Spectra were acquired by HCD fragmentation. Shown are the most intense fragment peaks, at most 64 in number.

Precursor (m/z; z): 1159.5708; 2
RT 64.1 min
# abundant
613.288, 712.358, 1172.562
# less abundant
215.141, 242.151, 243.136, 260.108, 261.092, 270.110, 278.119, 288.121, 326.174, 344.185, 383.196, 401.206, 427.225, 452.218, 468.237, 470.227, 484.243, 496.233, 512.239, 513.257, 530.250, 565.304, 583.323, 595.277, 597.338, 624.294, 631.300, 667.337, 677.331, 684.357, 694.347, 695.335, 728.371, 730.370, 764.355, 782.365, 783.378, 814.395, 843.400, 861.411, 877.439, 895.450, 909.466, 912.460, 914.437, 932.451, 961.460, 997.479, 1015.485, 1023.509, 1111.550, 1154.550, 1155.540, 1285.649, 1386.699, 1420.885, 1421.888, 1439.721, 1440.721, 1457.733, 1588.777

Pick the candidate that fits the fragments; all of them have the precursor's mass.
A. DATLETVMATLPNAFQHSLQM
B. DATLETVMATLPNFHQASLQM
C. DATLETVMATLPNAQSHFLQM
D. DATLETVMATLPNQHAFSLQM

Option B. Matched b and y ions by option: 14 for A, 16 for B, 14 for C and 14 for D.

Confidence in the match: firm, 99%
Ions assigned:
- y2, 278.119
- y6, 677.331
- y7, 814.395
- y8, 961.460
- y10, 1172.562
- y11, 1285.649
- y12, 1386.699
- y13, 1457.733
- y14, 1588.777
- b3, 288.121
- b4, 401.206
- b5, 530.250
- b6, 631.300
- b7, 730.370
- b8, 861.411
- b9, 932.451
- y2-H2O, 260.108
- y2-NH3, 261.092
- y10-H2O, 1154.550
- y10-NH3, 1155.540
- y13-H2O, 1439.721
- b3-H2O, 270.110
- b4-H2O, 383.196
- b5-H2O, 512.239
- b6-H2O, 613.288
- b7-H2O, 712.358
- b8-H2O, 843.400
- b9-H2O, 914.437
- b10-H2O, 1015.485
- TL internal, 215.141
- LQ internal, 242.151
- LE internal, 243.136
- TLE-H2O internal, 326.174
- TLE internal, 344.185
- PNFH internal, 496.233
- PNFHQ internal, 624.294
- PNFHQA internal, 695.335
- y13-H2O 13C, 1440.721